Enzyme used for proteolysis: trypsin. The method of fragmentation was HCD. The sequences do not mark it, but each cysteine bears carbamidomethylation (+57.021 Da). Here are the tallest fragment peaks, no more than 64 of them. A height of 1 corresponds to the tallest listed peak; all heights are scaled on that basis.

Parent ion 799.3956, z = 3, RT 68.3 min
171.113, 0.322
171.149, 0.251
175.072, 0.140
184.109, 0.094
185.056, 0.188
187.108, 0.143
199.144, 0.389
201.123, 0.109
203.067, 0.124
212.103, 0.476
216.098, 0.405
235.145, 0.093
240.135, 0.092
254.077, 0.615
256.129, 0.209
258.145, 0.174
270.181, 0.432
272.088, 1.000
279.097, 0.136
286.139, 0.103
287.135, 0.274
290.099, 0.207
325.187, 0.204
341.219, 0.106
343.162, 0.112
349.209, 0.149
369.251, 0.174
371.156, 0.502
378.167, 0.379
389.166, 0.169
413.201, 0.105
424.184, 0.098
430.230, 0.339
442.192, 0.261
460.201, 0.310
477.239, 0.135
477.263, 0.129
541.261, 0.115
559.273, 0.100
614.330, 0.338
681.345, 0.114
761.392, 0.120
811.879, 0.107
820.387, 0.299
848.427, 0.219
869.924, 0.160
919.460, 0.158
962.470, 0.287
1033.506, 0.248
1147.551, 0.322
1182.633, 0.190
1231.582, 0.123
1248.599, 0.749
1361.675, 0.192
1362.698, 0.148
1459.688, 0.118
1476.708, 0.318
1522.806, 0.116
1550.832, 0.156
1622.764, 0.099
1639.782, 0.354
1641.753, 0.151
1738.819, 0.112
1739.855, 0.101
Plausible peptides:
- DSSVAVVVYDITNANSFHQTTK - 99%
Molecular formula: C104H162N28O37
Precursor error: -0.2 ppm
Matched intensity: 74%
Order taken from the database: D1-S2, T20-K22
Interpreted peaks:
171.113, 0.322 "int. VA"
171.149, 0.251 "int. VV-CO"
175.072, 0.140 "a2"
184.109, 0.094 "?"
185.056, 0.188 "b2-H2O"
187.108, 0.143 "int. SV"
199.144, 0.389 "int. VV"
201.123, 0.109 "?"
203.067, 0.124 "b2"
212.103, 0.476 "?"
216.098, 0.405 "int. TN"
235.145, 0.093 "?"
240.135, 0.092 "int. SVA-H2O"
254.077, 0.615 "?"
256.129, 0.209 "?"
258.145, 0.174 "int. SVA"
270.181, 0.432 "int. VAV"
272.088, 1.000 "b3-H2O"
279.097, 0.136 "int. YD"
286.139, 0.103 "?"
287.135, 0.274 "int. TNA"
290.099, 0.207 "b3"
325.187, 0.204 "?"
341.219, 0.106 "?"
343.162, 0.112 "?"
349.209, 0.149 "y3"
369.251, 0.174 "int. VAVV"
371.156, 0.502 "b4-H2O"
378.167, 0.379 "int. VYD"
389.166, 0.169 "b4"
413.201, 0.105 "?"
424.184, 0.098 "?"
430.230, 0.339 "?"
442.192, 0.261 "b5-H2O"
460.201, 0.310 "b5"
477.239, 0.135 "?"
477.263, 0.129 "y4"
541.261, 0.115 "b6-H2O"
559.273, 0.100 "b6"
614.330, 0.338 "y5"
681.345, 0.114 "y12++"
761.392, 0.120 "y6"
811.879, 0.107 "y14-NH3++"
820.387, 0.299 "y14++"
848.427, 0.219 "y7"
869.924, 0.160 "y15++"
919.460, 0.158 "y16++"
962.470, 0.287 "y8"
1033.506, 0.248 "y9"
1147.551, 0.322 "y10"
1182.633, 0.190 "?"
1231.582, 0.123 "y11-NH3"
1248.599, 0.749 "y11"
1361.675, 0.192 "y12"
1362.698, 0.148 "?"
1459.688, 0.118 "y13-NH3"
1476.708, 0.318 "y13"
1522.806, 0.116 "?"
1550.832, 0.156 "?"
1622.764, 0.099 "?"
1639.782, 0.354 "y14"
1641.753, 0.151 "?"
1738.819, 0.112 "?"
1739.855, 0.101 "?"